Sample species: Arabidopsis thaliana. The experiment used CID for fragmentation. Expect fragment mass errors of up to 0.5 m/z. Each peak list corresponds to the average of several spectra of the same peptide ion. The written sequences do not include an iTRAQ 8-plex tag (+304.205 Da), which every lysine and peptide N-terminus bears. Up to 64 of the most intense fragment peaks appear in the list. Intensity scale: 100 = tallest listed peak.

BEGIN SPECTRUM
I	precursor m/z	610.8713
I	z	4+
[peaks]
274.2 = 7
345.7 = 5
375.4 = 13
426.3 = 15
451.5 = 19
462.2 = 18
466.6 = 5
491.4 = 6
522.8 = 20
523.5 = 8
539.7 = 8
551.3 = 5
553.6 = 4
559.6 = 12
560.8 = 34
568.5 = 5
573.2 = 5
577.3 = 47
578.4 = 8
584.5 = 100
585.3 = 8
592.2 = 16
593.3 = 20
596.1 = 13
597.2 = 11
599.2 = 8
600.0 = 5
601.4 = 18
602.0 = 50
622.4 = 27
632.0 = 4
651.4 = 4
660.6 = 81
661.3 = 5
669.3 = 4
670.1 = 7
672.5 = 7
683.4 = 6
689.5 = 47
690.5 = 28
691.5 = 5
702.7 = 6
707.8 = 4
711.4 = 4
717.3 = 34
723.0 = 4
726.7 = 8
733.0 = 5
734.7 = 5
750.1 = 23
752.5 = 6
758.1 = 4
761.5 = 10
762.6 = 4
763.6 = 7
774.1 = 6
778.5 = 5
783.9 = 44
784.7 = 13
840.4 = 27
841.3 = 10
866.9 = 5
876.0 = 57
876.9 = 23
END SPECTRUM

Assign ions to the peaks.
274.2,y2 +VR
375.4,y3 +T
462.2,y4 +S
577.3,y5 +D
761.5,y7 +AL
783.9,b8++
840.4,b9++ +L
876.0,b10++ +A
672.5,y6-H2O
578.4,y5 iso1
762.6,y7 iso1

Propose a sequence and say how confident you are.
1) LKDLLFLDLALDSTVR [99%]

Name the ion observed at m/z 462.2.
The peak at m/z 462.2 is y4: the last 4 residues (STVR), charge 1+.

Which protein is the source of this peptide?
Alpha-glucan water dikinase 1, chloroplastic (GWD1, Q9SAC6), residues 788 to 803.

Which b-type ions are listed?
b8, b9 and b10.